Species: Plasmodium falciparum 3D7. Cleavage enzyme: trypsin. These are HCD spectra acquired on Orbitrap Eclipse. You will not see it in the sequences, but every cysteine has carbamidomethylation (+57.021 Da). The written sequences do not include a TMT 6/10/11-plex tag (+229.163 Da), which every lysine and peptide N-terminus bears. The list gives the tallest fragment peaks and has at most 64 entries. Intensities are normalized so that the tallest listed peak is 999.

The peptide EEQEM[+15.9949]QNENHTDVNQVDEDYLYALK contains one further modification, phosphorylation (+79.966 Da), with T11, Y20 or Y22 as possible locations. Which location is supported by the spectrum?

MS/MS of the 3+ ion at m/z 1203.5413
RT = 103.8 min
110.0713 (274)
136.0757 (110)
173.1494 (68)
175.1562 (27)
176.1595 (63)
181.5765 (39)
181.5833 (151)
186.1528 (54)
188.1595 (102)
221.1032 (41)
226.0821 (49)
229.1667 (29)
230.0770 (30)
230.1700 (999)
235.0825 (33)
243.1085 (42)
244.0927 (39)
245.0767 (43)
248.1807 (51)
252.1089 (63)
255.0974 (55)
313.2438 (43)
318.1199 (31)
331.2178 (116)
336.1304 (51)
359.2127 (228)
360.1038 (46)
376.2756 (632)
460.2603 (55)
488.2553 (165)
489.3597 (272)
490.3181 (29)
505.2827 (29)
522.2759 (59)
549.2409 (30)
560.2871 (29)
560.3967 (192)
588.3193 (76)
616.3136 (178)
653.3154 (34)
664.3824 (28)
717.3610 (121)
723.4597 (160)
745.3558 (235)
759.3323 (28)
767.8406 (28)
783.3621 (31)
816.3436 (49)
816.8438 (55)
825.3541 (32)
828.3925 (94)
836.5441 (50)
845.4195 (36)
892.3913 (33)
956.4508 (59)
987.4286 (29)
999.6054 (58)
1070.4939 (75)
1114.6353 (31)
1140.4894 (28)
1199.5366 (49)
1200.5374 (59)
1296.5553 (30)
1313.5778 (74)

With the modification on T11 there is a fit to y6 at 999.6054 and y7 at 1114.6353; with it on Y20 there is not. A modification at T11 accounts for y4 at 723.4597, y5 at 836.5441 and y6 at 999.6054, whereas one at Y22 does not. The peptide is EEQEM[+15.9949]QNENHT[+79.9663]DVNQVDEDYLYALK, with the modification on T11.

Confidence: 98%
Ions assigned:
- imm(H), 110.0713
- imm(Y), 136.0757
- int. NE-H2O, 226.0821
- whole tag, 230.1700
- int. QN, 243.1085
- int. NE, 244.0927
- int. DE, 245.0767
- int. NH, 252.1089
- a1, 331.2178
- b1, 359.2127
- int. DED, 360.1038
- y1, 376.2756
- a2, 460.2603
- b2, 488.2553
- y2, 489.3597
- y3, 560.3967
- a3, 588.3193
- b3, 616.3136
- a4, 717.3610
- y4, 723.4597
- b4, 745.3558
- b5-CH4SO, 828.3925
- y5, 836.5441
- b5, 892.3913
- b6-CH4SO, 956.4508
- y6, 999.6054
- b7-CH4SO, 1070.4939
- y7, 1114.6353
- b8-CH4SO, 1199.5366
- b8-CH4SO 13C, 1200.5374
- b9-CH4SO, 1313.5778